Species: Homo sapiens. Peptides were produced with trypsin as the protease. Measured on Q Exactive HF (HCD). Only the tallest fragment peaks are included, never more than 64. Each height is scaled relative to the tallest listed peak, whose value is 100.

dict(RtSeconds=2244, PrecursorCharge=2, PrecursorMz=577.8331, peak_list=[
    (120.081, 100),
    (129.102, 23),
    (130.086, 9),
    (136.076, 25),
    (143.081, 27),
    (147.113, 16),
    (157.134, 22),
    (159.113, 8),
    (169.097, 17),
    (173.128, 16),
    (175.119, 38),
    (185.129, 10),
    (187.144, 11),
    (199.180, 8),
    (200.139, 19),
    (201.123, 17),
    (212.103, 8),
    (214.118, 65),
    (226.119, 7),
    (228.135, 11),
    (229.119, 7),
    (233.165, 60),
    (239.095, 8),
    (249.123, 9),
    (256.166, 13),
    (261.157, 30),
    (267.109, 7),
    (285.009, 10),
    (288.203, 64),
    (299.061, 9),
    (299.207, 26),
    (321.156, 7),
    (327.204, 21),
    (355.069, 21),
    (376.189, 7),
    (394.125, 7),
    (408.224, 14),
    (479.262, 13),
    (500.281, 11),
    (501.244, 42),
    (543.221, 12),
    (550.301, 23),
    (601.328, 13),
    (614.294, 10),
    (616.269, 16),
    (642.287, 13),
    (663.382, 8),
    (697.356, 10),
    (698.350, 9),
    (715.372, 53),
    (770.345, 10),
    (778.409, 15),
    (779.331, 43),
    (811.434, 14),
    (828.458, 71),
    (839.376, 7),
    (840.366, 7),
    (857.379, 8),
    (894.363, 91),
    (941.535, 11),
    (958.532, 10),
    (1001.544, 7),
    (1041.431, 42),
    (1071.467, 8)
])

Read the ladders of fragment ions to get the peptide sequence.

The precursor appears at m/z 577.8331 with charge 2+; its neutral mass is 1153.652 Da.

Series: y; read from: C-terminus; start: water plus a proton (19.018):
y1 175.119: +156.101 = R
y2 288.203: +113.084 = L/I
y4 500.281: +212.078 = maybe D + P; order not shown
y5 601.328: +101.047 = T
y6 715.372: +114.044 = N
y7 828.458: +113.086 = L/I
y8 941.535: +113.077 = L/I
Remainder from the last y ion to MH+: 213.12 = maybe G + R, or N + V; order not shown

From a start of one proton (1.007), the b ions read from the N-terminal end:
b2 143.081: +142.074 = a gap consistent with A + A
b3 214.118: +71.037 = A
b4 327.204: +113.086 = L/I

What the steps support is <142.074>ALLNT<212.078>LR; they leave the rest open. Mass does not tell L from I, so L stands for either.

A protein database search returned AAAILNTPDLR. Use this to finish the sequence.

AA weighs 142.074, for the gap of 142.074.
PD weighs 212.080, for the gap of 212.078.
The whole peptide comes to 1153.646 Da, against 1153.652 measured.

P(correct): 0.99
Peak identities:
- 175.12: y(1)
- 288.20: y(2)
- 500.28: y(4)
- 601.33: y(5)
- 715.37: y(6)
- 828.46: y(7)
- 941.54: y(8)
- 143.08: b(2)
- 214.12: b(3)
- 327.20: b(4)
- 697.36: y(6)-18
- 698.35: y(6)-17
- 811.43: y(7)-17
- 299.21: a(4)
- 256.17: int. AAI